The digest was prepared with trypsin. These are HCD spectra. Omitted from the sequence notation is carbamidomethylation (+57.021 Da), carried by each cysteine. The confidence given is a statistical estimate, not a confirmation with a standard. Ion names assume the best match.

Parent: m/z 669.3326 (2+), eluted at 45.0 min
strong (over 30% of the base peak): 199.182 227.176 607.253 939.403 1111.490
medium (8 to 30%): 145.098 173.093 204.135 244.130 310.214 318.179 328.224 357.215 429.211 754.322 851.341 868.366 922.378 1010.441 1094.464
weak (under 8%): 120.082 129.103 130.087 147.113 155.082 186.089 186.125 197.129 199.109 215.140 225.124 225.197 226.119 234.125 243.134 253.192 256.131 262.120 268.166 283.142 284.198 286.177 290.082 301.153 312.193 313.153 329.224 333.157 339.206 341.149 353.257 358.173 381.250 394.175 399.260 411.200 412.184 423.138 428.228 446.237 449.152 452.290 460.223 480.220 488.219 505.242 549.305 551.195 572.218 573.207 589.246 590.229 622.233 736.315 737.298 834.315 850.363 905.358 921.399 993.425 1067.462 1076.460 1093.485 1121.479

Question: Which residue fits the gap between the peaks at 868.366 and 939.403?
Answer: The residue matching the gap of 71.037 is alanine (A), residue mass 71.037.

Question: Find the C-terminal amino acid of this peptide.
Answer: That is lysine (K).

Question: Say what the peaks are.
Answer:
147.113 y1
204.135 y2
318.179 y3
607.253 y5
754.322 y6
868.366 y7
939.403 y8
1010.441 y9
1111.490 y10
227.176 b2
328.224 b3
399.260 b4
129.103 y1-18
130.087 y1-17
186.125 y2-18
301.153 y3-17
429.211 y4-18
590.229 y5-17
737.298 y6-17
851.341 y7-17
922.378 y8-17
1093.485 y10-18
1094.464 y10-17
310.214 b3-18
381.250 b4-18
452.290 b5-18
199.182 a2
145.098 TA-28 internal
155.082 TA-18 internal
173.093 TA internal
186.089 AN internal
197.129 IT-18 internal
215.140 IT internal
226.119 TAA-18 internal
234.125 NF-28 internal
244.130 TAA internal
262.120 NF internal
268.166 ITA-18 internal
286.177 ITA internal
290.082 CQ(deam) internal
333.157 ANF internal
357.215 ITAA internal
358.173 TAAN internal
551.195 NFCQ(deam) internal
120.082 Imm-F

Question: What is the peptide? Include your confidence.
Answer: LITAANFCQ(deam)NGK
Confidence in the match: 90%
Other contenders: LITAANFCQN(deam)GK (confidence 5%)
The fragments leave the site open.

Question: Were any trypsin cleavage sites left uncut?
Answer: Missed sites: 0.

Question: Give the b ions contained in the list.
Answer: b2, b3 and b4.

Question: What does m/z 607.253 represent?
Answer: m/z 607.253 is due to y5, that is, the last 5 residues (CQNGK), charge 1+.